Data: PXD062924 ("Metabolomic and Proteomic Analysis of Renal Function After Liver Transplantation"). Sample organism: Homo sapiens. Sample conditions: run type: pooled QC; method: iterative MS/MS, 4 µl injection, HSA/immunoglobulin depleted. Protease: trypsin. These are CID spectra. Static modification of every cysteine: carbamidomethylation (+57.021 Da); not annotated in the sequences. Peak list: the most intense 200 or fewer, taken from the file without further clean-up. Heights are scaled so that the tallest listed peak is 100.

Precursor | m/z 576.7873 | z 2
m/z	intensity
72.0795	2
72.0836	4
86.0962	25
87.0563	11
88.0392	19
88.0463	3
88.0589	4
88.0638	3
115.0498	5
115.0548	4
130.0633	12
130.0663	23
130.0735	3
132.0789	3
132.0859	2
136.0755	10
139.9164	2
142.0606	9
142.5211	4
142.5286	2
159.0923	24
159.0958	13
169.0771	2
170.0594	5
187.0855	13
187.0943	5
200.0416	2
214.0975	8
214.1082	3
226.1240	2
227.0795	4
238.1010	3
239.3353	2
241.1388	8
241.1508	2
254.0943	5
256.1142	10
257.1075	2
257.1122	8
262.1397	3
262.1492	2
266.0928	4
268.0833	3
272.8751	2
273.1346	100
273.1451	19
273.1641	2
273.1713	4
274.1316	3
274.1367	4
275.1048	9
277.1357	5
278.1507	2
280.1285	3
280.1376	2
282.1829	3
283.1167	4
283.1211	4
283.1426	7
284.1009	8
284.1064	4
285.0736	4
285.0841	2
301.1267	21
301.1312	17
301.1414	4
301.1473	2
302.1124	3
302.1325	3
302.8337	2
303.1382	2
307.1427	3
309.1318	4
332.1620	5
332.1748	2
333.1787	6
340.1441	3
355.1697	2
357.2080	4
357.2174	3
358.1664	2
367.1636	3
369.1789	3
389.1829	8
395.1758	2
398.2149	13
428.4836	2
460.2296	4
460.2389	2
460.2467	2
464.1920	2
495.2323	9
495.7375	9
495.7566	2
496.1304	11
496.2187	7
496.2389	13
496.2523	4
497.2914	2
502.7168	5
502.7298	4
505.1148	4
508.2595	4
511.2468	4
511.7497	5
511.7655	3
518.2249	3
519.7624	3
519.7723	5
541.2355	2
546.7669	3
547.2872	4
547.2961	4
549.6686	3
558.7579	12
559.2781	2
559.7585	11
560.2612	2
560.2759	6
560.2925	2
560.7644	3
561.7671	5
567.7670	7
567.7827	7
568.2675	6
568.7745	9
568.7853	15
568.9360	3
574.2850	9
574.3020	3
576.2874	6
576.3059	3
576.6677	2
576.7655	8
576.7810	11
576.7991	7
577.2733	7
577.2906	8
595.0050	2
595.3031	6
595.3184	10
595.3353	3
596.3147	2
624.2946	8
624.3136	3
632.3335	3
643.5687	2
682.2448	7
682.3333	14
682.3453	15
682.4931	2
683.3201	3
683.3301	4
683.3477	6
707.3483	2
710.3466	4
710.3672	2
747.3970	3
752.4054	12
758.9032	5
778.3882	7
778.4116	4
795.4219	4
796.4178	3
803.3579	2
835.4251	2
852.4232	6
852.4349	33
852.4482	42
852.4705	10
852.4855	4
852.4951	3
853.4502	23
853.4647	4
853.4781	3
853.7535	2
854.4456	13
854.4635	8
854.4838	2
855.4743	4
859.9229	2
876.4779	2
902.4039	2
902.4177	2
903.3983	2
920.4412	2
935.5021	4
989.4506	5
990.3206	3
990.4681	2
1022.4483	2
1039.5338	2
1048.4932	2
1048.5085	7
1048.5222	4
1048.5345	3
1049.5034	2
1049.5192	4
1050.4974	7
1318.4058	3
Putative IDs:
1) NWGLSVYADK (99%)
Calculated mass: 1151.5611 Da
Mass error: -0.9 ppm
Backbone bonds with an ion: 8 of 9
Measured neutral mass: 1151.560 Da
What each peak is: y2 262.14 | y3 333.18 | y4 496.24 | y5 595.30 | y6 682.35 | y7 795.42 | y7^2+ 398.21 | y8 852.45 | y9^2+ 519.77 | b2 301.13 | y7-NH3 778.39 | y8-NH3 835.43 | y9-NH3^2+ 511.25 | b2-H2O 283.12 | b2-NH3 284.10 | b3-H2O 340.14 | b5-NH3 541.24 | b9-NH3 989.45 | a1 87.06 | a2 273.13 | parent-H2O^2+ 567.78 | immonium V 72.08 | immonium L/I 86.10 | immonium D 88.04 | immonium Y 136.08 | immonium W 159.09